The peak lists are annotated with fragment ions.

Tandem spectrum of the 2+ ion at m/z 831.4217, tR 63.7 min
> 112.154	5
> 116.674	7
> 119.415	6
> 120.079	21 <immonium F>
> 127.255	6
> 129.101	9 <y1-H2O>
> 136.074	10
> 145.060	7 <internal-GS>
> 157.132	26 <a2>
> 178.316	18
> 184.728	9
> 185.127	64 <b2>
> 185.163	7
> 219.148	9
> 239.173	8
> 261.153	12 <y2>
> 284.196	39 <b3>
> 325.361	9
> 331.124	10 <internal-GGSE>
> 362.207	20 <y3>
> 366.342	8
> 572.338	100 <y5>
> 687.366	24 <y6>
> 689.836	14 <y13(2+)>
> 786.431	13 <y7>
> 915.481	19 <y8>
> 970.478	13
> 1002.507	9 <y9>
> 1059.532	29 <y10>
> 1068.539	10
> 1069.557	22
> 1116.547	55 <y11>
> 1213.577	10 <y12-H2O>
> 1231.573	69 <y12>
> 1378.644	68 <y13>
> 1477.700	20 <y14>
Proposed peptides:
1) ALVFDGGSEVDPITNK	99%
Calculated mass: 1660.8308 Da | Precursor error: -1.2 ppm | Share of listed intensity explained: 81% | Backbone bonds with an ion: 12 of 15 | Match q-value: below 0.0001 | From protein: RNase III domain-containing protein (AAT19DRAFT_12885, A0A2T0ACZ2) | Species: Rhodotorula toruloides | Residues the ladder does not order: A1-L2, P12-I13, N15-K16

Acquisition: Organisms in this study: Yarrowia lipolytica and Rhodotorula toruloides. Conditions of this sample: strain: IFO0880; material: cells; method: label-free data-dependent acquisition, Orbitrap Fusion Lumos. Proteins were cut into peptides with trypsin. Peptides were fragmented with HCD.